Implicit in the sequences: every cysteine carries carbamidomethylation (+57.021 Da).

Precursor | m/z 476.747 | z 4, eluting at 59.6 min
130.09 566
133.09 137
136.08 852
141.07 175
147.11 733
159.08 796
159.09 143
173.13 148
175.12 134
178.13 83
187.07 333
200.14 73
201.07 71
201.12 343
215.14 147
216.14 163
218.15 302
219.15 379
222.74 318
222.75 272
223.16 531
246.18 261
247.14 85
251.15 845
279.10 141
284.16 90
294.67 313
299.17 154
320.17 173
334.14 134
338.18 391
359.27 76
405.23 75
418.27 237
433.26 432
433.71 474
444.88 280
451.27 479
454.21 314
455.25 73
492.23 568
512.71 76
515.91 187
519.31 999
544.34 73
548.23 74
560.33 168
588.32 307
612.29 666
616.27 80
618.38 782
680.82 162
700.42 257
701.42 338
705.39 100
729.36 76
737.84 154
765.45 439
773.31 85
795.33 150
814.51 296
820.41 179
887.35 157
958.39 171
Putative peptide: HLSLHYDLEDHNALVK
Confidence in the match: 99%
Modified residues: none
Molecular formula: C85H130N24O26
Matched intensity: 52%
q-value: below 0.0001
Organism: Cajanus cajan
Observed mass: 1902.959 Da
Residues whose order the peaks leave open: H1-L2, Y6-D7, L8-D10
Assignments: 147.11 is y1, 246.18 is y2, 359.27 is y3, 544.34 is y5, 251.15 is b2, 338.18 is b3, 451.27 is b4, 588.32 is b5, 294.67 is b5^2, 433.71 is b7^2, 612.29 is b10^2, 680.82 is b11^2, 454.21 is b11^3, 737.84 is b12^2, 492.23 is b12^3, 515.91 is b13^3, 130.09 is y1-NH3, 320.17 is b3-H2O, 433.26 is b4-H2O, 223.16 is a2, 560.33 is a5, 173.13 is int. LS-CO, 201.12 is int. LS, 279.10 is int. YD, 299.17 is int. NAL, 136.08 is Imm-Y

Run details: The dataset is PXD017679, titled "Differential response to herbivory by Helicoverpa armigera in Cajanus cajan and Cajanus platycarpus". The biological material was derived from Cajanus cajan. Conditions of this sample: material: leaf. The proteins had been digested by trypsin. MS used: Q Exactive HF.